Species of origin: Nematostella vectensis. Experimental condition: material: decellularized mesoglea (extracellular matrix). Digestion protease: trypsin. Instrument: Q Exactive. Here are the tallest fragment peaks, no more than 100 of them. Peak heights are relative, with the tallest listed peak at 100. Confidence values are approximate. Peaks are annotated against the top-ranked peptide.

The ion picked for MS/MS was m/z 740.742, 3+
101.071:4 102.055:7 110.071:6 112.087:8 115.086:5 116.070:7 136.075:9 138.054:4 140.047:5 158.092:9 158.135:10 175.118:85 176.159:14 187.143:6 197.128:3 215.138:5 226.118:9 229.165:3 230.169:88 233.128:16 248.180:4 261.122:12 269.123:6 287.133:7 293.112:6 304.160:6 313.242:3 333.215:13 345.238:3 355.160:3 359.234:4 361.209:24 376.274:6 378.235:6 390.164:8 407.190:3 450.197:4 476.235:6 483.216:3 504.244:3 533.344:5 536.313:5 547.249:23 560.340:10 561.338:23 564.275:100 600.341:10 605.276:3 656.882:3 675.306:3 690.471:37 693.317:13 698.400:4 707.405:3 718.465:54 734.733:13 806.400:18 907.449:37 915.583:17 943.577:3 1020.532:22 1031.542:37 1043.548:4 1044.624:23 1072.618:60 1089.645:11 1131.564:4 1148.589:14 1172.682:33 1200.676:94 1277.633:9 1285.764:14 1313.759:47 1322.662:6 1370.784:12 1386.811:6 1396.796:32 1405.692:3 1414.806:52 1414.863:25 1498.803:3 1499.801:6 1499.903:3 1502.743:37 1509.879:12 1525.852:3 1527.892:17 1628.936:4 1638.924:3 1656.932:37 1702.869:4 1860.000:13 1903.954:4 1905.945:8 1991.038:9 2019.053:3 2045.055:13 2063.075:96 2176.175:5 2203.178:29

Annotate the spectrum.
564.28 [y4], 1200.68 [b6], 230.17 [whole tag], 175.12 [y1], 1072.62 [b5], 718.47 [b2], 1414.81 [b8], 1313.76 [b7], 690.47 [a2], 1502.74 [y12], 907.45 [y7], 1656.93 [b10], 1172.68 [a6], 1396.80 [b8-H2O], 361.21 [b1], 1044.62 [a5], 547.25 [y4-NH3], 1020.53 [y8], 806.40 [y6], 915.58 [a4], 1527.89 [b9], 233.13 [int. PY-CO], 1148.59 [y9], 1285.76 [a7], 734.73 [precursor-H2O^3+], 693.32 [y5], 1860.00 [y13], 333.22 [a1], 1509.88 [b9-H2O], 261.12 [int. PY], 158.09 [y1-NH3], 1277.63 [y10], 226.12 [int. PQ], 136.08 [immonium Y], 390.16 [int. EPY], 112.09 [immonium R-NH3], 287.13 [y2-NH3], 102.06 [immonium E], 1386.81 [a8], 187.14 [int. LT-CO], 293.11 [int. YE], 304.16 [y2], 215.14 [int. LT], 101.07 [immonium Q], 450.20 [y3-NH3], 1628.94 [a10], 1131.56 [y9-NH3], 1499.90 [a9], 355.16 [int. PQE], 675.31 [y5-H2O], 483.22 [int. PQEQ], 943.58 [b4], 1405.69 [y11], 197.13 [int. LT-H2O], 1638.92 [b10-H2O]

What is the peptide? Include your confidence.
{"[TMT6plex]-MK[TMT6plex]PQEQLTLEPYER": "firm"}

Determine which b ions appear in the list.
b1, b2, b4, b5, b6, b7, b8, b9 and b10.

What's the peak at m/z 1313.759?
m/z 1313.759 is b7: the first 7 residues (MKPQEQL), charge 1+.

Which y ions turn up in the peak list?
y1, y2, y4, y5, y6, y7, y8, y9, y10, y11, y12 and y13.

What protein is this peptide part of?
rRNA 2'-O-methyltransferase fibrillarin (NEMVEDRAFT_v1g186929, A7S8G2), residues 269 to 282.